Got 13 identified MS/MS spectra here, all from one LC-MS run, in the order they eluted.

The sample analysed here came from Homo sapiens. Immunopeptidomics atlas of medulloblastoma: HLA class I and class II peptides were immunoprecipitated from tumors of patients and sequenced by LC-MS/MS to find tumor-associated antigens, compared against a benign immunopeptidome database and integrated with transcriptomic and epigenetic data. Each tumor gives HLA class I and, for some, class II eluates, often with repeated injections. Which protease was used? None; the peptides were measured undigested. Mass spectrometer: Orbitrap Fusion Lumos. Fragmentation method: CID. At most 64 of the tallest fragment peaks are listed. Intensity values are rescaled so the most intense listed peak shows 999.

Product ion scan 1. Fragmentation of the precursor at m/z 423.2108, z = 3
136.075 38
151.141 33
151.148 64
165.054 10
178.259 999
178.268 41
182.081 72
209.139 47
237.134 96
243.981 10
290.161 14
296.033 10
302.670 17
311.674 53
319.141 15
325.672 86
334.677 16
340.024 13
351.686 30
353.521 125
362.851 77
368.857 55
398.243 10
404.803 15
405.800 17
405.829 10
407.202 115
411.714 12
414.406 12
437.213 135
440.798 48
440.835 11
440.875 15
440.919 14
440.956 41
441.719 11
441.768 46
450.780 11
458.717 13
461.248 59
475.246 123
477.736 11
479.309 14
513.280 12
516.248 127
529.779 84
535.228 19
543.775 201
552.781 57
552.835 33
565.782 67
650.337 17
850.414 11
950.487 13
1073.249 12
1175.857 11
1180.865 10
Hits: {"HVAEERNIHY": "99%"}
Modified residues: none
Monoisotopic mass: 1266.6105 Da
Precursor neutral mass: 1266.611 Da
Annotated peaks: 136.08: immonium Y | 182.08: y1 | 209.14: a2 | 237.13: b2 | 290.16: b3-H2O | 319.14: y2 | 351.69: y5++ | 407.20: y6-H2O++ | 437.21: b4 | 475.25: b8++ | 513.28: internal ERNI | 516.25: y8++ | 543.78: b9++ | 565.78: y9++

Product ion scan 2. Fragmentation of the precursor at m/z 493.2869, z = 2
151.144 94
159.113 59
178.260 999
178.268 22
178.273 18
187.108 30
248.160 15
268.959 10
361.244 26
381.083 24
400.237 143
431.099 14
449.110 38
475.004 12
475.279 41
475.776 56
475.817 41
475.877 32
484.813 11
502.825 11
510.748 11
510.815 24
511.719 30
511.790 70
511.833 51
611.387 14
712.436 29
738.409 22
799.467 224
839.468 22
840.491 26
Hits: {"SVSTHLITK": "99%"}
Modified residues: none
Monoisotopic mass: 984.5604 Da
Precursor neutral mass: 984.559 Da
Annotated peaks: 159.11: a2 | 187.11: b2 | 248.16: y2 | 361.24: y3 | 400.24: y7++ | 611.39: y5 | 712.44: y6 | 738.41: b7 | 799.47: y7 | 839.47: b8

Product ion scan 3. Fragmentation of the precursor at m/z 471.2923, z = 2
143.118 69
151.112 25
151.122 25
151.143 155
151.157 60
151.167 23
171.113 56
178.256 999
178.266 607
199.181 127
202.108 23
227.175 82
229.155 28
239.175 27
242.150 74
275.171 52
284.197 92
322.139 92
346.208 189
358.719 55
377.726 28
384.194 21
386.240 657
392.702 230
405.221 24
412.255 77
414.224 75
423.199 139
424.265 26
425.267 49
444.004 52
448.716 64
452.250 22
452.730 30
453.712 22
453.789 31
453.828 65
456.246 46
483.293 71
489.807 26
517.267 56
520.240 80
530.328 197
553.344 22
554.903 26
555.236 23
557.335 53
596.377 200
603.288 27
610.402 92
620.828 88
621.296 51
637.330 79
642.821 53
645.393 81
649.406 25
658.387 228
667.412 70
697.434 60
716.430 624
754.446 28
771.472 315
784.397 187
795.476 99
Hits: {"AVIQALAQK": "99%"}
Modified residues: none
Monoisotopic mass: 940.5706 Da
Precursor neutral mass: 940.570 Da
Annotated peaks: 143.12: a2 | 171.11: b2 | 275.17: y2 | 284.20: b3 | 346.21: y3 | 377.73: y7-NH3++ | 386.24: y7++ | 412.26: b4 | 483.29: b5 | 530.33: y5 | 596.38: b6 | 649.41: b7-H2O | 658.39: y6 | 667.41: b7 | 754.45: y7-NH3 | 771.47: y7 | 795.48: b8

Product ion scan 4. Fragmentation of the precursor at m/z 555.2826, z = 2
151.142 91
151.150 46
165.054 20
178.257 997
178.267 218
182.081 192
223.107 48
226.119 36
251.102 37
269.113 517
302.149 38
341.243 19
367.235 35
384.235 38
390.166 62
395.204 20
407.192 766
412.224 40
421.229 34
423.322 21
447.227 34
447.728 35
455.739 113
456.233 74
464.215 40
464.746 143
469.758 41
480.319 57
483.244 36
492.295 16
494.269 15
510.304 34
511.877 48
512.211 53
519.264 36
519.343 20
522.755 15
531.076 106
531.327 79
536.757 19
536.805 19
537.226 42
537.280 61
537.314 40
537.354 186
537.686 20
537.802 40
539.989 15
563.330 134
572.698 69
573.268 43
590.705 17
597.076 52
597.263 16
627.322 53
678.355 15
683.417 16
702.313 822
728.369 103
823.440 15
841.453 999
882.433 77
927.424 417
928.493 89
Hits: {"NIRDQTISY": "98%"}
Modified residues: none
Monoisotopic mass: 1108.5513 Da
Precursor neutral mass: 1108.551 Da
Annotated peaks: 182.08: y1 | 251.10: y2-H2O | 269.11: y2 | 384.24: b3 | 412.22: b7-H2O++ | 421.23: b7++ | 455.74: b8-H2O++ | 456.23: b8-NH3++ | 464.75: b8++ | 483.24: y4 | 627.32: b5 | 728.37: b6 | 823.44: b7-H2O | 841.45: b7 | 882.43: y7 | 928.49: b8

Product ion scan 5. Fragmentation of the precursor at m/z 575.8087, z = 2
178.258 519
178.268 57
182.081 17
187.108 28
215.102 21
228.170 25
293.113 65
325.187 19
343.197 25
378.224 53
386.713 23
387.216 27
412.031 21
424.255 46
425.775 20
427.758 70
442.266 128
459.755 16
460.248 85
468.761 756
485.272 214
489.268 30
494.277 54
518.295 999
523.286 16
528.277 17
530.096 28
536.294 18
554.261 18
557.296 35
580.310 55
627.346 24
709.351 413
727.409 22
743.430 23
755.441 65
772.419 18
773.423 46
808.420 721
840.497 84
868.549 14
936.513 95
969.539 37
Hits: {"DVKVERIEY": "99%"}
Modified residues: none
Monoisotopic mass: 1149.6030 Da
Precursor neutral mass: 1149.603 Da
Annotated peaks: 182.08: y1 | 187.11: a2 | 215.10: b2 | 228.17: internal VK | 293.11: y2-H2O | 325.19: b3-H2O | 343.20: b3 | 424.26: b4-H2O | 442.27: b4 | 459.76: y7-H2O++ | 460.25: y7-NH3++ | 468.76: y7++ | 485.27: b8++ | 518.30: y8++ | 528.28: internal ERIE | 580.31: y4 | 709.35: y5 | 727.41: b6 | 808.42: y6 | 840.50: b7 | 936.51: y7 | 969.54: b8

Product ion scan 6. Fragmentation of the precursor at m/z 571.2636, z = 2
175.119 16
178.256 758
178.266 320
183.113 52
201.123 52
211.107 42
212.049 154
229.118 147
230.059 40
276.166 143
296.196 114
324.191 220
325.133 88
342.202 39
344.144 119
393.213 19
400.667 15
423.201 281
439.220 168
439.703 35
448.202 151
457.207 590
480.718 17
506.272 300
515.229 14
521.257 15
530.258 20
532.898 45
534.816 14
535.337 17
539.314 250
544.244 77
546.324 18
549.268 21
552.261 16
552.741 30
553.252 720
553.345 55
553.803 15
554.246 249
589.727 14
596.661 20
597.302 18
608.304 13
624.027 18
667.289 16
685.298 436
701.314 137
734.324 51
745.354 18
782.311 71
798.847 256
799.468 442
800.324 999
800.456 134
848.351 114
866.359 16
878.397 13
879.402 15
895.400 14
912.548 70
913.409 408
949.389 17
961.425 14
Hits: {"EVIDDFM[Oxidation]TR": "99%"}
Modified residues: oxidation on M7
Monoisotopic mass: 1140.5121 Da
Precursor neutral mass: 1140.513 Da
Annotated peaks: 175.12: y1 | 201.12: a2 | 211.11: b2-H2O | 229.12: b2 | 276.17: y2 | 324.19: b3-H2O | 342.20: b3 | 344.14: internal IDD | 400.67: y6++ | 423.20: y3 | 439.22: b4-H2O | 448.20: y7-H2O++ | 457.21: y7++ | 506.27: y4-CH4SO | 552.26: y4-H2O | 554.25: b5-H2O | 667.29: y5-H2O | 685.30: y5 | 701.31: b6-H2O | 782.31: y6-H2O | 800.32: y6 | 848.35: b7-H2O | 866.36: b7 | 895.40: y7-H2O | 913.41: y7 | 949.39: b8-H2O

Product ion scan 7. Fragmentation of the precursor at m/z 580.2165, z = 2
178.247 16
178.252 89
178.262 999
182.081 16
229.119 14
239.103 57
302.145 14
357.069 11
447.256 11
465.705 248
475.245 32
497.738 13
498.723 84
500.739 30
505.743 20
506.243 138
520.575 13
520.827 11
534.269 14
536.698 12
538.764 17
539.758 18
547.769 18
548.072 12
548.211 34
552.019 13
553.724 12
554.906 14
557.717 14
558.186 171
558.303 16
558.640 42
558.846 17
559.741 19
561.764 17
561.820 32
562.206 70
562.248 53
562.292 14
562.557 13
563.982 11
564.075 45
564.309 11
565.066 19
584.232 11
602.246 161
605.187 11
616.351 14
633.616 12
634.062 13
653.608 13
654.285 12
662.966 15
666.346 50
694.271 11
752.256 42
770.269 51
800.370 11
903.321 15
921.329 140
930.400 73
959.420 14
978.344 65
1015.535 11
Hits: {"EPYPDDGM[Oxidation]GY": "90%"}
Modified residues: oxidation on M8
Monoisotopic mass: 1158.4176 Da
Precursor neutral mass: 1158.418 Da
Annotated peaks: 182.08: y1 | 239.10: y2 | 558.19: y5 | 584.23: b5-H2O | 602.25: b5 | 752.26: y7-H2O | 770.27: y7 | 903.32: b8-H2O | 921.33: b8 | 978.34: b9

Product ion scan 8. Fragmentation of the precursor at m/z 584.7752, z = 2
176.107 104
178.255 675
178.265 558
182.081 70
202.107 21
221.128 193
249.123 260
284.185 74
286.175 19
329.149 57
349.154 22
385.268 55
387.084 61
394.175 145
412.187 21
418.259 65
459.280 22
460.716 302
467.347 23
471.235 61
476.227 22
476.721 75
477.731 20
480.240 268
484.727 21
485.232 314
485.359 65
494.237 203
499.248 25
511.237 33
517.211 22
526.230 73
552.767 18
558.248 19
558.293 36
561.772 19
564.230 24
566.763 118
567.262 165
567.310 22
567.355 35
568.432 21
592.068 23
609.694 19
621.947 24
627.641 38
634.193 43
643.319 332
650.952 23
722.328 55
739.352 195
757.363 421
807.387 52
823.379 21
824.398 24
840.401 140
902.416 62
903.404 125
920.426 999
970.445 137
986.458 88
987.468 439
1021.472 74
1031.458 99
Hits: {"FTYNGRTFY": "99%"}
Modified residues: none
Monoisotopic mass: 1167.5349 Da
Precursor neutral mass: 1167.536 Da
Annotated peaks: 182.08: y1 | 221.13: a2 | 249.12: b2 | 329.15: y2 | 394.18: b3-H2O | 412.19: b3 | 460.72: y7++ | 485.23: b8-H2O++ | 494.24: b8++ | 511.24: y8++ | 526.23: b4 | 643.32: y5 | 722.33: b6-NH3 | 739.35: b6 | 757.36: y6 | 823.38: b7-NH3 | 840.40: b7 | 902.42: y7-H2O | 903.40: y7-NH3 | 920.43: y7 | 970.45: b8-NH3 | 987.47: b8 | 1021.47: y8

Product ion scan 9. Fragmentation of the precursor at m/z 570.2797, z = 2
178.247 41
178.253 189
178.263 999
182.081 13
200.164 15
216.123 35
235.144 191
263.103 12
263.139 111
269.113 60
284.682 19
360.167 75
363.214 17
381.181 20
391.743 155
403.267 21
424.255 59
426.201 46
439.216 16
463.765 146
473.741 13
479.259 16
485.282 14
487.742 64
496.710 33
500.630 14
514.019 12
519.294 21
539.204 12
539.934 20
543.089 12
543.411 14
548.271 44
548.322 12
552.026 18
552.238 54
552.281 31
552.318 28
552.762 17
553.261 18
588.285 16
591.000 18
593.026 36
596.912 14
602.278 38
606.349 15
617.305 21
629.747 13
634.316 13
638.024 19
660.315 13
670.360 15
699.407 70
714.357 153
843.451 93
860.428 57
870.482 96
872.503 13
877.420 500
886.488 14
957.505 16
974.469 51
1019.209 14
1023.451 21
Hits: {"YVYPHSLNF": "99%"}
Modified residues: none
Monoisotopic mass: 1138.5447 Da
Precursor neutral mass: 1138.545 Da
Annotated peaks: 235.14: a2 | 263.10: y2-NH3 | 263.14: b2 | 426.20: b3 | 439.22: y7++ | 487.74: b8++ | 617.31: y5 | 660.32: b5 | 714.36: y6 | 860.43: b7 | 877.42: y7 | 974.47: b8

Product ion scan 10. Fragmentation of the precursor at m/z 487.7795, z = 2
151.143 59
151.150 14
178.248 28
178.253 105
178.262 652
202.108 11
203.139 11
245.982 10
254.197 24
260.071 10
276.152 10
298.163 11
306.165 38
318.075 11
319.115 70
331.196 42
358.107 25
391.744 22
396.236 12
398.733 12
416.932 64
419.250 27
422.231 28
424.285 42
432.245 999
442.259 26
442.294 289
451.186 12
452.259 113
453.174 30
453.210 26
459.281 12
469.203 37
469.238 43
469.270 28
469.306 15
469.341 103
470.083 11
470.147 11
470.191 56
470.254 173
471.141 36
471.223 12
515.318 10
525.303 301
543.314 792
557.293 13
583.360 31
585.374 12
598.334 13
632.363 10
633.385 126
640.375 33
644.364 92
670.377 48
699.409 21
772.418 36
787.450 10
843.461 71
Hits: {"TIQSITQAL": "99%"}
Modified residues: none
Monoisotopic mass: 973.5444 Da
Precursor neutral mass: 973.544 Da
Annotated peaks: 203.14: y2 | 331.20: y3 | 432.25: y4 | 515.32: a5 | 525.30: b5-H2O | 543.31: b5 | 632.36: y6 | 644.36: b6 | 772.42: b7 | 843.46: b8

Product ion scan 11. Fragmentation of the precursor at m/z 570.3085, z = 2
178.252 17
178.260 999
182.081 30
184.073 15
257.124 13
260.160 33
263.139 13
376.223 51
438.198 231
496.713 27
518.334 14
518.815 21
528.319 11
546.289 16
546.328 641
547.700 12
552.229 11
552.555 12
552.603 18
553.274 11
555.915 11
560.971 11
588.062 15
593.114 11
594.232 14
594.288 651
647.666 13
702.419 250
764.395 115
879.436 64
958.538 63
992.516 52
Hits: {"YVIGIGVGAGAY": "90%"}
Modified residues: none
Monoisotopic mass: 1138.6023 Da
Precursor neutral mass: 1138.602 Da
Annotated peaks: 182.08: y1 | 257.12: internal GAGA | 263.14: b2 | 376.22: b3 | 438.20: y5 | 518.33: a5 | 528.32: b5-H2O | 546.33: b5 | 594.29: y7 | 702.42: b7 | 764.40: y9 | 958.54: b11

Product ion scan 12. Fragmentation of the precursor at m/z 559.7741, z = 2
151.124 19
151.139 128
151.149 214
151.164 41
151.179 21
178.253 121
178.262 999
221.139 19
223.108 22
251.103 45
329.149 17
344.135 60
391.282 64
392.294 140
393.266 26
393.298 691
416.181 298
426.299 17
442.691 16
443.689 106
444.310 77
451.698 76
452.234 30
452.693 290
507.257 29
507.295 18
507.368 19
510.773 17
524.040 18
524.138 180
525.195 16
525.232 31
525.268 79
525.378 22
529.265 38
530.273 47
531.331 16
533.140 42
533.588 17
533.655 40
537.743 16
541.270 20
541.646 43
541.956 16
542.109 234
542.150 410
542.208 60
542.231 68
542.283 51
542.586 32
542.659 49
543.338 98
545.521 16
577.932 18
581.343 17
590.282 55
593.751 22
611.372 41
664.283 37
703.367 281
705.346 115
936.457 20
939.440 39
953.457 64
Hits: {"EAIFEISYF": "85%", "anything else": "15%"}
Modified residues: none
Monoisotopic mass: 1117.5332 Da
Precursor neutral mass: 1117.534 Da
Annotated peaks: 329.15: y2 | 416.18: y3 | 529.27: y4 | 590.28: b5 | 703.37: b6 | 953.46: b8

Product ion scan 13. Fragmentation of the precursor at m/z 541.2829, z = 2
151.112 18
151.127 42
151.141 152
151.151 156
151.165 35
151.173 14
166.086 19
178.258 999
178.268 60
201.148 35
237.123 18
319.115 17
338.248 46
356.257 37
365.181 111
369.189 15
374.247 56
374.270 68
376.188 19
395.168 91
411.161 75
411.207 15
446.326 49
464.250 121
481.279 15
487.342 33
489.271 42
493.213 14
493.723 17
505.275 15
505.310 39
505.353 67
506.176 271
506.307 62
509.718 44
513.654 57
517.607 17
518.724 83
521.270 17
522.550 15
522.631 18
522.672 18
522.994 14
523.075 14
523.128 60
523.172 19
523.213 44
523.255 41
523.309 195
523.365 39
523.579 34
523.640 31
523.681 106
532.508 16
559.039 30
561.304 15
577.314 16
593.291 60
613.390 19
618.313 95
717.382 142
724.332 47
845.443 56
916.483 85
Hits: {"DLFIEVQAF": "99%"}
Modified residues: none
Monoisotopic mass: 1080.5492 Da
Precursor neutral mass: 1080.551 Da
Annotated peaks: 166.09: y1 | 237.12: y2 | 365.18: y3 | 376.19: b3 | 464.25: y4 | 489.27: b4 | 593.29: y5 | 618.31: b5 | 717.38: b6 | 845.44: b7 | 916.48: b8